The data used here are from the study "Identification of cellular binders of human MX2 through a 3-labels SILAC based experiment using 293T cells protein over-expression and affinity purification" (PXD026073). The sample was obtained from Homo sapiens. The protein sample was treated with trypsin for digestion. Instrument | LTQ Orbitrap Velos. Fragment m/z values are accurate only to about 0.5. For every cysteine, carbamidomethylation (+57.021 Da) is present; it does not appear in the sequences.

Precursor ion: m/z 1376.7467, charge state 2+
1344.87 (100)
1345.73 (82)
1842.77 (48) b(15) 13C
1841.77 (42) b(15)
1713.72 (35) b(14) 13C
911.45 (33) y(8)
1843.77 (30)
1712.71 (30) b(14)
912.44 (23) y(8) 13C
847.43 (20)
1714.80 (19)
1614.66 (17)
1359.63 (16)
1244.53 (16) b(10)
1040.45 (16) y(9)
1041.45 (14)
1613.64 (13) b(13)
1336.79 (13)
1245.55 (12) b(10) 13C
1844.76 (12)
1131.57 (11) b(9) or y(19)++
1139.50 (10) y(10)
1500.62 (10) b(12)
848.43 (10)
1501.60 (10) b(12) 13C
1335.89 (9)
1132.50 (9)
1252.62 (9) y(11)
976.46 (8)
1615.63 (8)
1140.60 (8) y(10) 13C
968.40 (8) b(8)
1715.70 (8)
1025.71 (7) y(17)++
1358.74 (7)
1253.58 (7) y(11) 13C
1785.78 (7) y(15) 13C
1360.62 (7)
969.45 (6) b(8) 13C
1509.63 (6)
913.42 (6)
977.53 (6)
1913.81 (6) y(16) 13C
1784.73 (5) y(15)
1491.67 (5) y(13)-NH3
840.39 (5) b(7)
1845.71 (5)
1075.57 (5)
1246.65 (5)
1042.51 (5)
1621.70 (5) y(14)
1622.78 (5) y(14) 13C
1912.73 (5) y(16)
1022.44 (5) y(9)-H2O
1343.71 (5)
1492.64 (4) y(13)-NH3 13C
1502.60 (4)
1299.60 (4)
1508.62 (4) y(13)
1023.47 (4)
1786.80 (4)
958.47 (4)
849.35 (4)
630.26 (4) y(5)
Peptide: TFEIIVHQYIQQLVEPALSM[+15.9949]LQK[+8.0142] - 99%
PTMs: oxidation on M20 and a heavy SILAC label on K23
Formula: C120[13C]6H202N28[15N]2O36S
Calculated mass: 2751.4761 Da
Precursor mass error: +1.0 ppm
Backbone bonds with an ion: 10 of 22
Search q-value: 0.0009
Protein match: Interferon-induced GTP-binding protein Mx2 (MX2, P20592)
Position in protein: 500-522
Precursor neutral mass: 2751.479 Da